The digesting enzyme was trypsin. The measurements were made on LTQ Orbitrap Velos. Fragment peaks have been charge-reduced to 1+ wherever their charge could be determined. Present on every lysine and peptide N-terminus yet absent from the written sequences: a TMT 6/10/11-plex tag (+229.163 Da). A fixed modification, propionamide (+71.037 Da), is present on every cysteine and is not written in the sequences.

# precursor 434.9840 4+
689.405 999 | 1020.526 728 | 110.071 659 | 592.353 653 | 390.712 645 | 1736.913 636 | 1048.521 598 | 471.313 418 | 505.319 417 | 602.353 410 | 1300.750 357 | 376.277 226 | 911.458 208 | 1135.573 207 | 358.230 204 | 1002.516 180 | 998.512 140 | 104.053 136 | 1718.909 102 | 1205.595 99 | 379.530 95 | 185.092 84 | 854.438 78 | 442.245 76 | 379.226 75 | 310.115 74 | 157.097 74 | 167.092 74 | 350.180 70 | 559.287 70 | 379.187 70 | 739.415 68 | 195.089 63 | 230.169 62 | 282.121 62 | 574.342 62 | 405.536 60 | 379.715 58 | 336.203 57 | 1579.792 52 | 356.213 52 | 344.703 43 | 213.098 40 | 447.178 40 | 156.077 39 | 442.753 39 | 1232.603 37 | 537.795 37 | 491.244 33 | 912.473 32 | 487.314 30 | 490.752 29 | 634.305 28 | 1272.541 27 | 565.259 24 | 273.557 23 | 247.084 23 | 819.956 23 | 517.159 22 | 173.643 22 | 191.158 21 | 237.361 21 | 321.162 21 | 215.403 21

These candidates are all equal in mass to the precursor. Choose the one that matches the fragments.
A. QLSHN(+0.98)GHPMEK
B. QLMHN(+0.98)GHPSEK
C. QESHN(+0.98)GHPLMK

B, namely QLMHN(+0.98)GHPSEK. Matched b and y ions per candidate: 5 for A, 16 for B and 2 for C.

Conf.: 99%
Labelled peaks: 376.277 y(1), 505.319 y(2), 592.353 y(3), 689.405 y(4), 442.245 y(6)++, 998.512 y(7), 1135.573 y(8), 358.230 b(1), 471.313 b(2), 602.353 b(3), 739.415 b(4), 854.438 b(5), 911.458 b(6), 1048.521 b(7), 350.180 b(7)+++, 1232.603 b(9), 487.314 y(2)-H2O, 574.342 y(3)-H2O, 336.203 y(4)-H2O++, 490.752 y(7)-H2O++, 491.244 y(7)-NH3++, 559.287 y(8)-H2O++, 1020.526 a(7), 1736.913 precursor, 157.097 internal PS-CO, 167.092 internal GH-CO, 185.092 internal PS, 195.089 internal GH, 310.115 internal HN(+0.98)G, 447.178 internal HN(+0.98)GH, 104.053 imm. M, 110.071 imm. H, 230.169 cleaved tag